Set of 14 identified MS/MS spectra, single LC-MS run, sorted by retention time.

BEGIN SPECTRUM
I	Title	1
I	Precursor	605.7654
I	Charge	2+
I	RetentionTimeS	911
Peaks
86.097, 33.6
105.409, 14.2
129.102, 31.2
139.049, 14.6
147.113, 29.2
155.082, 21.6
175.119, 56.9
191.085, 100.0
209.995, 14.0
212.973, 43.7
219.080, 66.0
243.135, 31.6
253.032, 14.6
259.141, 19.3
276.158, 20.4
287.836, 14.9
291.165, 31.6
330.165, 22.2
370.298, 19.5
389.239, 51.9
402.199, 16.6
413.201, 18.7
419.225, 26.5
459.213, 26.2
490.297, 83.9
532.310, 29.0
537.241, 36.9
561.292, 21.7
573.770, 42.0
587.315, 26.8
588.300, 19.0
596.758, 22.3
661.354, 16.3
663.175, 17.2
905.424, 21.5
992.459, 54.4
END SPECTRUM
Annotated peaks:
m/z 191.085: a2+
m/z 219.080: b2+
m/z 992.459: y9+
m/z 573.770: precursor-CH4SO++
m/z 86.097: immonium L/I
m/z 291.165: y3+
m/z 129.102: y1-H2O+
m/z 147.113: y1+
m/z 532.310: y5+
m/z 419.225: y4+
m/z 596.758: precursor-H2O++
m/z 155.082: b2-CH4SO+
m/z 905.424: y8+
m/z 402.199: y4-NH3+
m/z 661.354: y6+
Candidate: M(ox)ASDEEIQGSK
Assignment confidence: very high

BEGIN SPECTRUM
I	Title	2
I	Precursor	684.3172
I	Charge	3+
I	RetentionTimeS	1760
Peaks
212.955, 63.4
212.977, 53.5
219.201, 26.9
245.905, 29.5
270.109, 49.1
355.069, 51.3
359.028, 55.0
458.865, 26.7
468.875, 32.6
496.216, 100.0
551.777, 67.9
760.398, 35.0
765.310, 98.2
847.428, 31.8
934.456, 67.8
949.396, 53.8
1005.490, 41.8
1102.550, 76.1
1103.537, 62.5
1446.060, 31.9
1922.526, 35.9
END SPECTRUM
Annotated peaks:
m/z 496.216: b5+
m/z 765.310: b8+
m/z 1102.550: y10+
m/z 551.777: y10++
m/z 934.456: y8+
m/z 949.396: b10+
m/z 270.109: internal PGD
m/z 1005.490: y9+
m/z 760.398: y6+
m/z 847.428: y7+
Candidate: HSEAAPGDPSPASSSLQEQR
Assignment confidence: high

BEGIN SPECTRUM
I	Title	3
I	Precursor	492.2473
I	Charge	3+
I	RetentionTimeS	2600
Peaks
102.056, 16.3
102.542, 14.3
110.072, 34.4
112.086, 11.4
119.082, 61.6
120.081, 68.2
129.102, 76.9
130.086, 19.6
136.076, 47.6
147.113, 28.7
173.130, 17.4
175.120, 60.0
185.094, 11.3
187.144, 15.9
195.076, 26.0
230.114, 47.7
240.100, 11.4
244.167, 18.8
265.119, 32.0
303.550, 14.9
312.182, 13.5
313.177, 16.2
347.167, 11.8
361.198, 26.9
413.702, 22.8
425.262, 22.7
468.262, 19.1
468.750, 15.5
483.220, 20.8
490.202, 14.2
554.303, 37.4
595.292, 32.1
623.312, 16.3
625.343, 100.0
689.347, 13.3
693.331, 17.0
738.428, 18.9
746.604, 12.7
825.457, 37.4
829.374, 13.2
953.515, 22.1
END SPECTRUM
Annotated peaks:
m/z 625.343: y5+
m/z 175.120: y1+
m/z 230.114: b2+
m/z 136.076: immonium Y
m/z 554.303: y4+
m/z 825.457: y7+
m/z 110.072: immonium H
m/z 361.198: y6-NH3++
m/z 425.262: y3+
m/z 953.515: y8+
m/z 468.262: y8-H2O++
m/z 738.428: y6+
m/z 102.056: immonium E
m/z 623.312: y10++
m/z 313.177: y5++
m/z 468.750: y8-NH3++
m/z 312.182: y2+
m/z 112.086: immonium R-NH3
Candidate: TQYEQSLAELHR
Assignment confidence: very high

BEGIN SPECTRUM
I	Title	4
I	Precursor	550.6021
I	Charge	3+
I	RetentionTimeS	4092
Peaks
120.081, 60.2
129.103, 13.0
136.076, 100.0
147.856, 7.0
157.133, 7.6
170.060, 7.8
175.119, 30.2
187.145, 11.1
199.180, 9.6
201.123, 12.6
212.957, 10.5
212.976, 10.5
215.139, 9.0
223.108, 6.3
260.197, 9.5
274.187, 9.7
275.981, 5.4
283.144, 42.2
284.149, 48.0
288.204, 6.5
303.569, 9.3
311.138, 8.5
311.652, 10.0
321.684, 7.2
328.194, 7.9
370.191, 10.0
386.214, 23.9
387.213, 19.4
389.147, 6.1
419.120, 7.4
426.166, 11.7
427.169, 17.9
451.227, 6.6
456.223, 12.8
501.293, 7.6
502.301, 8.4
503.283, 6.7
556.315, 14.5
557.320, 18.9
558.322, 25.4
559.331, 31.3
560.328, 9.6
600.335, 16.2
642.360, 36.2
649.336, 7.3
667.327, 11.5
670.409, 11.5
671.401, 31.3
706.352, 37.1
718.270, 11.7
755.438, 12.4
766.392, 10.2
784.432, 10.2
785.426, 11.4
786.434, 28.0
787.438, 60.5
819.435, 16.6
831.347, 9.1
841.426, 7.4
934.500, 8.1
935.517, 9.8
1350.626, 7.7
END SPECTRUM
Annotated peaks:
m/z 706.352: y6+
m/z 642.360: y6-CH4SO+
m/z 175.119: y1+
m/z 819.435: y7+
m/z 755.438: y7-CH4SO+
m/z 718.270: b6+
m/z 274.187: y2+
m/z 831.347: b7+
m/z 502.301: y4+
m/z 649.336: y5+
m/z 389.147: b3+
Candidate: VC(pam)DEEALLGM(ox)DLVR
Assignment confidence: high

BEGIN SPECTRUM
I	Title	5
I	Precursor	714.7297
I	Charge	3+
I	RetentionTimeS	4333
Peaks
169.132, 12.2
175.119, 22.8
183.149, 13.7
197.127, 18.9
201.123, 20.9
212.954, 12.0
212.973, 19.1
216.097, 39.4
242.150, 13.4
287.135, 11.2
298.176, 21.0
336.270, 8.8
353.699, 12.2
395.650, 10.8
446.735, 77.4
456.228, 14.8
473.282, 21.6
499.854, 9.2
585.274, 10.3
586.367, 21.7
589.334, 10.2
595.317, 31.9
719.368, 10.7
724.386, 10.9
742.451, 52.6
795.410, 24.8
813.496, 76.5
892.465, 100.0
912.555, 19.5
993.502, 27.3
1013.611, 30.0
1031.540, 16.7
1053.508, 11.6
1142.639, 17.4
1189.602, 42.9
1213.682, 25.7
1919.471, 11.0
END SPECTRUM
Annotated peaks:
m/z 813.496: y9+
m/z 742.451: y8+
m/z 1013.611: y11+
m/z 1213.682: y13+
m/z 175.119: y1+
m/z 586.367: y6+
m/z 473.282: y5+
m/z 912.555: y10+
m/z 1142.639: y12+
m/z 242.150: internal LGA
m/z 287.135: internal SQA
Candidate: VSSQRRSQAETVAGVLGAVAR
Assignment confidence: high
Competing matches: IQQALTSPLPVTPPLEGSHR with an M+1 precursor, very low
More than one sequence is compatible with the scan.

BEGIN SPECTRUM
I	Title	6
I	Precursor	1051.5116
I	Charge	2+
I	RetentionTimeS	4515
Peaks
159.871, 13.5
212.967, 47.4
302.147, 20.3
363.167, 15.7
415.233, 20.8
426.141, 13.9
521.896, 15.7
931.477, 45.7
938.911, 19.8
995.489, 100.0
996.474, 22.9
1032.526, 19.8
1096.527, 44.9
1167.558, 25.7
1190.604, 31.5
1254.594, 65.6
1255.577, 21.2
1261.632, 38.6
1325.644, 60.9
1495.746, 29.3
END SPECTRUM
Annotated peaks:
m/z 995.489: y9+
m/z 1254.594: y12+
m/z 1325.644: y13+
m/z 1096.527: y10+
m/z 1261.632: y13-CH4SO+
m/z 1190.604: y12-CH4SO+
m/z 1495.746: y15+
m/z 1167.558: y11+
m/z 415.233: internal PFGL
m/z 1032.526: y10-CH4SO+
m/z 363.167: b3+
Candidate: FTNPFGLASATPTTSSSM(ox)IR
Assignment confidence: high

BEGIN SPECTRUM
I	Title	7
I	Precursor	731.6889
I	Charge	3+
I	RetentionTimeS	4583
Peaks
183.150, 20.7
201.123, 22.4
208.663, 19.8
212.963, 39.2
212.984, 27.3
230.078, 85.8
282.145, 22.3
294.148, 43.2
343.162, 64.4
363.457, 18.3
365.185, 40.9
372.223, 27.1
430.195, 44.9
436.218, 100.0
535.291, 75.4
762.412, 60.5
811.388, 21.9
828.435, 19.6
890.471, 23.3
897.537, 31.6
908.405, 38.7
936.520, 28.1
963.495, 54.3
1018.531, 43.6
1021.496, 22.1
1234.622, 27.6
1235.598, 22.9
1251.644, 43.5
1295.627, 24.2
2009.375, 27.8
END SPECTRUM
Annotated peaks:
m/z 436.218: y4+
m/z 230.078: b2+
m/z 535.291: y5+
m/z 343.162: b3+
m/z 762.412: y7+
m/z 430.195: b4+
m/z 1018.531: y10+
m/z 294.148: y2+
m/z 365.185: y3+
m/z 1234.622: y12+
m/z 372.223: y4-CH4SO+
m/z 890.471: y8+
m/z 201.123: internal LS
m/z 811.388: b8-NH3+
Candidate: NDLSPTTVMSEGAQNIVAAM(ox)K
Assignment confidence: very high

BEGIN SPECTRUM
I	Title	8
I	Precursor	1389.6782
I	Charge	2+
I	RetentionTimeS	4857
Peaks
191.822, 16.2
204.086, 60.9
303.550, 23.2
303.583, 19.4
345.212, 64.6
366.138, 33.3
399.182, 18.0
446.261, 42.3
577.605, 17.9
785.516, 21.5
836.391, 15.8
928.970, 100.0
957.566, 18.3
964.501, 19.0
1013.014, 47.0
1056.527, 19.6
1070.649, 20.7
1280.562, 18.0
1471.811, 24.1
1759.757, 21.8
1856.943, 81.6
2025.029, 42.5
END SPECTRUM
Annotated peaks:
m/z 928.970: y18++
m/z 1856.943: y18+
m/z 345.212: y3+
m/z 1013.014: y20++
m/z 2025.029: y20+
m/z 446.261: y4+
m/z 1471.811: y14+
m/z 785.516: y7+
m/z 1070.649: y10+
m/z 1056.527: y21++
m/z 964.501: y19++
m/z 957.566: y9+
m/z 399.182: b4-H2O+
Candidate: SSLEYSSPAPGGC(pam)GDQTLGDLLLTPTK
Assignment confidence: high

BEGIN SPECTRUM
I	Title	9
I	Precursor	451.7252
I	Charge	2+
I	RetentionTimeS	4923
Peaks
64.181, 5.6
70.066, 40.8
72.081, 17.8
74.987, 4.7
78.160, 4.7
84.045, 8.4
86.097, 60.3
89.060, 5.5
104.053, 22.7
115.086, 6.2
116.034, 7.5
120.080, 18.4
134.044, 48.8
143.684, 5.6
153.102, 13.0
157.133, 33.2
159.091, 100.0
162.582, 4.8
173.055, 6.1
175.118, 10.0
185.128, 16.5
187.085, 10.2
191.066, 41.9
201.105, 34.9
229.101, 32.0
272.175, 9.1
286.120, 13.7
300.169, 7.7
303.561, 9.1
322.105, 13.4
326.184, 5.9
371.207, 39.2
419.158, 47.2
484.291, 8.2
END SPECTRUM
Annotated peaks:
m/z 159.091: immonium W
m/z 86.097: immonium L/I
m/z 134.044: y1+
m/z 419.158: y4+
m/z 191.066: y2+
m/z 70.066: immonium P
m/z 371.207: b3+
m/z 201.105: internal PM-CO
m/z 157.133: a2+
m/z 229.101: internal PM
m/z 104.053: immonium M
m/z 185.128: b2+
m/z 286.120: internal PMG
m/z 322.105: y3+
m/z 272.175: internal LW-CO
m/z 484.291: b4+
m/z 300.169: internal LW
m/z 116.034: y1-H2O+
m/z 173.055: y2-H2O+
Candidate: ALWLPMGD
Assignment confidence: very high

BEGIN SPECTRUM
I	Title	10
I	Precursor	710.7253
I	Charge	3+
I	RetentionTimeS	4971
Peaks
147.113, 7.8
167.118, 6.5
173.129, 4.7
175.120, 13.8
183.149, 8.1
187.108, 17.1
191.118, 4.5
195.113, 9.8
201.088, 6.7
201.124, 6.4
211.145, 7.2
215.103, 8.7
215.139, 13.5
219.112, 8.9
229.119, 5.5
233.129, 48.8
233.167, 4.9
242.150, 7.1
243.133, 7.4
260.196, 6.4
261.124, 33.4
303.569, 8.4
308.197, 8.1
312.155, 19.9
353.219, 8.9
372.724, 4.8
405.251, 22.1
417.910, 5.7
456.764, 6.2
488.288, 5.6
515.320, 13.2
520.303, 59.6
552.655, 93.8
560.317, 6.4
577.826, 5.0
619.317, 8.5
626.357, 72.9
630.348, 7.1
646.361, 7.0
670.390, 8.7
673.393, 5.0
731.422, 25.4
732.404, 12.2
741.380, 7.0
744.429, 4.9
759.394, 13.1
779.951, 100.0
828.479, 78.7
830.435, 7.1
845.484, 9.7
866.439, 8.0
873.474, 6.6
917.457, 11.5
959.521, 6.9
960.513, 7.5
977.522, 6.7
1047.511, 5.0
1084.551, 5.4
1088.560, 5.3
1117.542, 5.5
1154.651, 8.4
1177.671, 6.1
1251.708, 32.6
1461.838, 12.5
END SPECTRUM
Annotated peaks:
m/z 779.951: y14++
m/z 828.479: y15++
m/z 626.357: y11++
m/z 520.303: y9-H2O++
m/z 233.129: internal PY-CO
m/z 261.124: internal PY
m/z 1251.708: y11+
m/z 731.422: y13++
m/z 405.251: internal PPPL
m/z 312.155: b3+
m/z 187.108: a2+
m/z 175.120: y1+
m/z 215.139: internal IE-CO
m/z 1461.838: y13+
m/z 195.113: internal PP
m/z 215.103: b2+
m/z 1154.651: y10+
m/z 183.149: internal PL-CO
m/z 308.197: internal PPL
m/z 243.133: internal IE
m/z 211.145: internal PL
m/z 242.150: internal IQ
m/z 201.088: internal EA
m/z 873.474: y7+
m/z 167.118: internal PP-CO
m/z 560.317: y4+
m/z 577.826: y10++
m/z 673.393: y5+
m/z 744.429: y6+
m/z 372.724: y6++
Candidate: DVPYPPPLPPAIEAIQKER
Assignment confidence: very high
Looks chimeric with: AFLQNLLSASQAR/2 at m/z 709.89, with b2+ 219.112, y6+ 619.317, y7+ 732.404, y8+ 845.484, y9+ 959.521

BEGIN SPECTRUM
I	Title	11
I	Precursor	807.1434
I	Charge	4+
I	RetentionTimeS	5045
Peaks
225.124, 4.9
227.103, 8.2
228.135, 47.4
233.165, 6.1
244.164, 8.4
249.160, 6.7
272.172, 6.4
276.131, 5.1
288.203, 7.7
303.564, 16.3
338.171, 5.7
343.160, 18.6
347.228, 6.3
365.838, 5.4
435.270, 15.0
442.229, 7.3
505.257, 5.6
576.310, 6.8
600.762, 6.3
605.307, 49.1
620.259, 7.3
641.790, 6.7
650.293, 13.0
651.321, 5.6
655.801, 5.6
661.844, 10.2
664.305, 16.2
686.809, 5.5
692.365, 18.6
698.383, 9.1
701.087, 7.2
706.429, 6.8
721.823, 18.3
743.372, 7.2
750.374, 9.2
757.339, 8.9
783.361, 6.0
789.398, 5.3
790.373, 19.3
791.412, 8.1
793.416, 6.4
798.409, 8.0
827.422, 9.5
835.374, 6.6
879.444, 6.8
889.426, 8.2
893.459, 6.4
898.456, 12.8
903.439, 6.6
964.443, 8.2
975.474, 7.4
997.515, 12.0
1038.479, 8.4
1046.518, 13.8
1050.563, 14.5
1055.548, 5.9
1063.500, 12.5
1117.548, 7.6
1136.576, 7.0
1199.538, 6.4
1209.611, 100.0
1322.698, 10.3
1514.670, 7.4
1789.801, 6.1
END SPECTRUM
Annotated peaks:
m/z 1209.611: y11+
m/z 605.307: y11++
m/z 228.135: b2+
m/z 343.160: b3+
m/z 898.456: y8+
m/z 997.515: y9+
m/z 1322.698: y12+
m/z 661.844: y12++
m/z 827.422: y7+
m/z 698.383: y6+
m/z 889.426: b8-NH3+
m/z 442.229: b4+
m/z 743.372: y13++
m/z 835.374: b15++
m/z 347.228: y3+
Candidate: NLDVVFM(ox)AHPSQENAAYLPDVAEHDVTVK
Assignment confidence: high

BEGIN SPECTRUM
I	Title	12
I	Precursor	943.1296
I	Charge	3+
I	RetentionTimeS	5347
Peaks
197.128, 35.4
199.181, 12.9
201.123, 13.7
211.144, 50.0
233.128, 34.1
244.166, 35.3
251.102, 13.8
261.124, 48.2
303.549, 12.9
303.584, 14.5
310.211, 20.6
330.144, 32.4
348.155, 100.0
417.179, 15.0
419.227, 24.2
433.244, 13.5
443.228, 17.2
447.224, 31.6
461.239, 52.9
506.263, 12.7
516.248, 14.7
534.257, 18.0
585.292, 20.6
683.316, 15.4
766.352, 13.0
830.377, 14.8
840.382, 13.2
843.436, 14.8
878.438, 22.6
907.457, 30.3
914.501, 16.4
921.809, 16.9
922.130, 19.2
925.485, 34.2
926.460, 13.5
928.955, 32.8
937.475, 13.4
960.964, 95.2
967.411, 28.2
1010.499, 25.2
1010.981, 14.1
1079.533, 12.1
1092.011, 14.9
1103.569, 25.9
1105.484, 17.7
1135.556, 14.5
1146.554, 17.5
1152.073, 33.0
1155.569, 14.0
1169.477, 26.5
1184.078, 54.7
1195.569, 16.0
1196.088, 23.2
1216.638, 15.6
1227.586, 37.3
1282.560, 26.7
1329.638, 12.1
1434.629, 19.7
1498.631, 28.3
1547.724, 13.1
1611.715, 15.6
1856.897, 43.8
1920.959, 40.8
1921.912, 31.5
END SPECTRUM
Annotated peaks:
m/z 348.155: internal PYS
m/z 960.964: y16++
m/z 1184.078: y20++
m/z 461.239: b4+
m/z 211.144: b2+
m/z 1227.586: y21++
m/z 1152.073: y20-CH4SO++
m/z 330.144: internal PYS-H2O
m/z 447.224: internal PSYV
m/z 907.457: b8+
m/z 1498.631: y12+
m/z 967.411: y7+
m/z 1282.560: y10+
m/z 1169.477: y9+
m/z 1103.569: b10+
m/z 1010.499: y17++
m/z 310.211: internal PVI
m/z 1434.629: y12-CH4SO+
m/z 443.228: b4-H2O+
m/z 1611.715: y13+
m/z 683.316: y5+
m/z 1135.556: y19++
m/z 433.244: a4+
m/z 1547.724: y13-CH4SO+
m/z 766.352: y6-CH4SO+
Candidate: LPYSPSYVPVILSELSDHM(ox)TFMER
Assignment confidence: high

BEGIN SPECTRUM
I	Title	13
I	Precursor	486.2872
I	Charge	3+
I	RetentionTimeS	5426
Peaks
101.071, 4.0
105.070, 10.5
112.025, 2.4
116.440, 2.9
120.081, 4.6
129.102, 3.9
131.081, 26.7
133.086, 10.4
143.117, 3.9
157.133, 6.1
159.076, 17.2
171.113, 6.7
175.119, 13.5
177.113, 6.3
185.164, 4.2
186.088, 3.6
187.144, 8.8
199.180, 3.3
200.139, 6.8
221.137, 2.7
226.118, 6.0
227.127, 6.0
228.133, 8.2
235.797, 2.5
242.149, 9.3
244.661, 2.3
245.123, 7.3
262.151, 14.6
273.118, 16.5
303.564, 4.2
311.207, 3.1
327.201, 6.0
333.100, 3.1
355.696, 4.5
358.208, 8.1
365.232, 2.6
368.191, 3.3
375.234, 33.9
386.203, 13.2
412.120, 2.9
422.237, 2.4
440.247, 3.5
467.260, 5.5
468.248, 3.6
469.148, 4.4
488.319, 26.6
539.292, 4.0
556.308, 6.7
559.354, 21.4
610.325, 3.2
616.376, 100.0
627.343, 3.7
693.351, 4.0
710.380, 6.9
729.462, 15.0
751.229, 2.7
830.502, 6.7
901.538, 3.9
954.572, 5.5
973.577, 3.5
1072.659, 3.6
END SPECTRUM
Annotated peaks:
m/z 616.376: y6+
m/z 375.234: y3+
m/z 131.081: a2+
m/z 488.319: y4+
m/z 559.354: y5+
m/z 159.076: b2+
m/z 273.118: b3+
m/z 729.462: y7+
m/z 262.151: y2+
m/z 175.119: y1+
m/z 386.203: b4+
m/z 242.149: internal VAA
m/z 228.133: internal NL
m/z 358.208: y3-NH3+
m/z 245.123: a3+
m/z 710.380: b8-H2O+
m/z 200.139: internal NL-CO
m/z 171.113: internal VA
m/z 556.308: b6+
m/z 830.502: y8+
m/z 327.201: internal NLV
m/z 467.260: b5-H2O+
m/z 954.572: y10-H2O+
m/z 901.538: y9+
m/z 143.117: internal VA-CO
m/z 627.343: b7+
m/z 468.248: b5-NH3+
m/z 186.088: internal AN
m/z 368.191: b4-H2O+
m/z 610.325: b7-NH3+
m/z 365.232: y7++
m/z 244.661: y4++
Candidate: SANLVAATLGAILSR
Assignment confidence: very high

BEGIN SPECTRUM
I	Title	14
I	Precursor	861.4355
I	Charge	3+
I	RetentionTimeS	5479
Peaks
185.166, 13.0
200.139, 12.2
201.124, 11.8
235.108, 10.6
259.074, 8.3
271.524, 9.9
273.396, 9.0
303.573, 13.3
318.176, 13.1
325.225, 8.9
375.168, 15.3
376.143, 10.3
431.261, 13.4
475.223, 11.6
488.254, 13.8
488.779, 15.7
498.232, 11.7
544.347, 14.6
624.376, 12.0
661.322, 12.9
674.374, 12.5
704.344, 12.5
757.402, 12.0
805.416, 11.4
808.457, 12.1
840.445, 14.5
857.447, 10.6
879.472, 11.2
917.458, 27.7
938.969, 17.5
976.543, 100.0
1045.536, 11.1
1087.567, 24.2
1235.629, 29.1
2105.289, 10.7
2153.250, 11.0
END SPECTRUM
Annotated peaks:
m/z 976.543: y9+
m/z 1235.629: y11+
m/z 1087.567: y10-NH3+
m/z 488.779: y9++
m/z 375.168: internal LM(ox)N
m/z 544.347: y5+
m/z 488.254: internal LM(ox)NI
m/z 431.261: y4+
m/z 318.176: y3+
m/z 704.344: b6+
m/z 808.457: y7+
m/z 805.416: y14++
m/z 235.108: b2+
Candidate: FSWSPVGVLM(ox)NIMQPATYLLNGK
Assignment confidence: high
Competing matches: FSWSPVGVLMNIM(ox)QPATYLLNGK, very low
These differ only in where the modification sits.

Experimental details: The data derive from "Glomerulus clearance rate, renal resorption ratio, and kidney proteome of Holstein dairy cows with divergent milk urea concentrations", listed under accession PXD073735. Derived from Bos taurus. Sample details: strain: German Holstein; material: kidney cortex and medulla; medium: total mixed ration, 15% crude protein. The protein sample was treated with trypsin for digestion. Data were collected on Q Exactive HF.